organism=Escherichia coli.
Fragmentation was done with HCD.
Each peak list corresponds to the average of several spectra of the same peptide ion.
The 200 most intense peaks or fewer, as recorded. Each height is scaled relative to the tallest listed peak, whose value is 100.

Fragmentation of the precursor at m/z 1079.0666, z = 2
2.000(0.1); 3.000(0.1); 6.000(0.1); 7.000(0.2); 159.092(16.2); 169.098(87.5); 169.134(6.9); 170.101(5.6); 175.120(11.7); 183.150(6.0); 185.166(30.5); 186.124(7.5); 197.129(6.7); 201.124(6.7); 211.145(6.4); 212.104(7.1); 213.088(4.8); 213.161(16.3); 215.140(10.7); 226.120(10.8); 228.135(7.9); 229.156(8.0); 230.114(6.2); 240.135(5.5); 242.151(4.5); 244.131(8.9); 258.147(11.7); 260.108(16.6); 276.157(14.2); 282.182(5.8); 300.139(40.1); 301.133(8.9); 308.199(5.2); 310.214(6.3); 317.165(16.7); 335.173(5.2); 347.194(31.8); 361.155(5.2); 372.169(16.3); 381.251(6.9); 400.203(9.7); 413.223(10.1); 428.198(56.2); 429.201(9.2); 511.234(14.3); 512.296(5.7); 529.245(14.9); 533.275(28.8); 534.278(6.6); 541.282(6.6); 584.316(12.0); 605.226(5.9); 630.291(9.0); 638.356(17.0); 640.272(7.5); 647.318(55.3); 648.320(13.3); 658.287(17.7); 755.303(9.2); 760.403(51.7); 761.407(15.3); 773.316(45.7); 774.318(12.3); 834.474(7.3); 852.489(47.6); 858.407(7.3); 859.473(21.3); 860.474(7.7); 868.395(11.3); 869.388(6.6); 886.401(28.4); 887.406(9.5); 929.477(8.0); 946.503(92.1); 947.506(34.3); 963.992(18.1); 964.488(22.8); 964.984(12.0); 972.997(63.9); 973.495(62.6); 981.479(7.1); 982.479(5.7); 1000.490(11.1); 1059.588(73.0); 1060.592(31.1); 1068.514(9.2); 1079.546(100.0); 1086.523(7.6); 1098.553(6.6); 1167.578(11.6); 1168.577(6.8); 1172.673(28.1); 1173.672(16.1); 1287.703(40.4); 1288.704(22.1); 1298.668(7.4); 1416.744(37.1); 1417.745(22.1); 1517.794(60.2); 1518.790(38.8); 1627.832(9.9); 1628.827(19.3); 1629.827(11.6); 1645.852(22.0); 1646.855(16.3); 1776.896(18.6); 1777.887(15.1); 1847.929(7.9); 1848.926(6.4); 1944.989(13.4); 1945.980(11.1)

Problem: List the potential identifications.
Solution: LVPAMQTEDIISVINWAEK
Estimated confidence: 99%

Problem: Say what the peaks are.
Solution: W immonium 159.092; int(PA) 169.098; int(VP-CO) 169.134; int(PA) iso1 170.101; a2 185.166; int(VP) 197.129; int(IS) 201.124; int(QT-H2O) 212.104; b2 213.161; int(IN) 228.135; int(QT) 230.114; y2-H2O 258.147; int(MQ) 260.108; y2 276.157; int(PAM) 300.139; int(NW) 301.133; b3 310.214; y3 347.194; int(MQT) 361.155; int(NWA) 372.169; b4 381.251; int(PAMQ) 428.198; int(PAMQ) iso1 429.201; b5 512.296; int(PAMQT) 529.245; y4 533.275; y4 iso1 534.278; y5-NH3 630.291; y5 647.318; y5 iso1 648.320; int(PAMQTE) 658.287; y6 760.403; y6 iso1 761.407; y7 859.473; y7 iso1 860.474; y8-NH3 929.477; y8 946.503; y8 iso1 947.506; y17-H2O^2+ 963.992; y17-H2O^2+ iso1 964.488; y17-H2O^2+ iso2 964.984; y17^2+ 972.997; y17^2+ iso1 973.495; y9 1059.588; y9 iso1 1060.592; b10 1098.553; y10 1172.673; y10 iso1 1173.672; y11 1287.703; y11 iso1 1288.704; b12 1298.668; y12 1416.744; y12 iso1 1417.745; y13 1517.794; y13 iso1 1518.790; y14-H2O 1627.832; y14-NH3 1628.827; y14-NH3 iso1 1629.827; y14 1645.852; y14 iso1 1646.855; y15 1776.896; y15 iso1 1777.887; y16 1847.929; y16 iso1 1848.926; y17 1944.989; y17 iso1 1945.980

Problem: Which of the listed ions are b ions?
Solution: b2, b3, b4, b5, b10 and b12.

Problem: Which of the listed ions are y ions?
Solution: y2, y3, y4, y5, y6, y7, y8, y9, y10, y11, y12, y13, y14, y15, y16 and y17.

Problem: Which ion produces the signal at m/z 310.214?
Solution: For m/z 310.214, the assignment is b3: the first 3 residues (LVP), charge 1+.